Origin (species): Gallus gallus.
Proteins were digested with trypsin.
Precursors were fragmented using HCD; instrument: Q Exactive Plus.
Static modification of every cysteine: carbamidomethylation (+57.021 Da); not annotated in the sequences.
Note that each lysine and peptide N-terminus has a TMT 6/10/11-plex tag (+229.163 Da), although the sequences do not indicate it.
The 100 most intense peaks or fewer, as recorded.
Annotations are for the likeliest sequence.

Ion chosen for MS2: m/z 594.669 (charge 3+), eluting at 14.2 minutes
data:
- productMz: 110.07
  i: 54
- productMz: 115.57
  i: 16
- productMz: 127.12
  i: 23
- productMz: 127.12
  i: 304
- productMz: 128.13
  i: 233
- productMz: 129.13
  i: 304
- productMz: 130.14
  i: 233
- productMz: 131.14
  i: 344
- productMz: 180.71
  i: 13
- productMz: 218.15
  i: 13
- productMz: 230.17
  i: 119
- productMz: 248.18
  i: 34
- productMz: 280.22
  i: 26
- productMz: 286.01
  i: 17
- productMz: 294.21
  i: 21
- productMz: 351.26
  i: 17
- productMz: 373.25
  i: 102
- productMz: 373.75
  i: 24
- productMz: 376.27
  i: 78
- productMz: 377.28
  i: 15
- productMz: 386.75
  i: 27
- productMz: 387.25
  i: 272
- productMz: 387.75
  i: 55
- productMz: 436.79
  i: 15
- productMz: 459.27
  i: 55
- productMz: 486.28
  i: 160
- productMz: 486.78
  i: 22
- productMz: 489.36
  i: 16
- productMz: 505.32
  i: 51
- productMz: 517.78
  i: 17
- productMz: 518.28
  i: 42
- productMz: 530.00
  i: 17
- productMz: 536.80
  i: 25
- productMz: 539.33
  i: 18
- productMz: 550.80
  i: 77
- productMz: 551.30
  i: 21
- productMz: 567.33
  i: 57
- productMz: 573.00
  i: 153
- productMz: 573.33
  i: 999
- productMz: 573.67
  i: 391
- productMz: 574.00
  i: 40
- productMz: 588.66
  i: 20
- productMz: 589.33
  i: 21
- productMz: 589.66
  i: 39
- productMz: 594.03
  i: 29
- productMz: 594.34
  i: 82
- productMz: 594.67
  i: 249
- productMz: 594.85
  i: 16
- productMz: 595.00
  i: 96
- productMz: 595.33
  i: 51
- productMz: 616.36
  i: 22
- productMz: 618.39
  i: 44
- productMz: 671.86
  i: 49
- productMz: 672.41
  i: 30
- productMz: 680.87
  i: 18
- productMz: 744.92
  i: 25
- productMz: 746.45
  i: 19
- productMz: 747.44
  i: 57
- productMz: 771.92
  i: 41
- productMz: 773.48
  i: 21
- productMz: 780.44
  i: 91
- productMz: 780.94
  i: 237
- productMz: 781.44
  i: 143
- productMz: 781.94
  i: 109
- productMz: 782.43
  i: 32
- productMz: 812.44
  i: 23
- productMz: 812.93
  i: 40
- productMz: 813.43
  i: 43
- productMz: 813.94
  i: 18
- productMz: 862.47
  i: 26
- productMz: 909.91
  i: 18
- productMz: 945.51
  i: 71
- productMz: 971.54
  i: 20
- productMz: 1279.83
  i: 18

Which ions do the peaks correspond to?
y1 +K 376.27, y2 +E 505.32, y3 +L 618.39, y4 +E 747.44, y5 +D 862.47, b1²⁺ +K 294.21, b3 +AD 773.48, b3²⁺ 387.25, b5²⁺ +M[Oxidation]D 518.28, parent-CH4SO³⁺ 573.33, parent-H2O³⁺ 588.66, parent³⁺ 594.67, intact tag 230.17, reporter 127.12, reporter 128.13, reporter 129.13, reporter 130.14, reporter 131.14, y1 isotope 377.28, b3²⁺ isotope 387.75, parent-CH4SO³⁺ isotope 573.67, parent³⁺ isotope 595.00, parent³⁺ 2nd isotope 595.33

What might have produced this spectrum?
KADM[Oxidation]DELEK
Conf.: 99%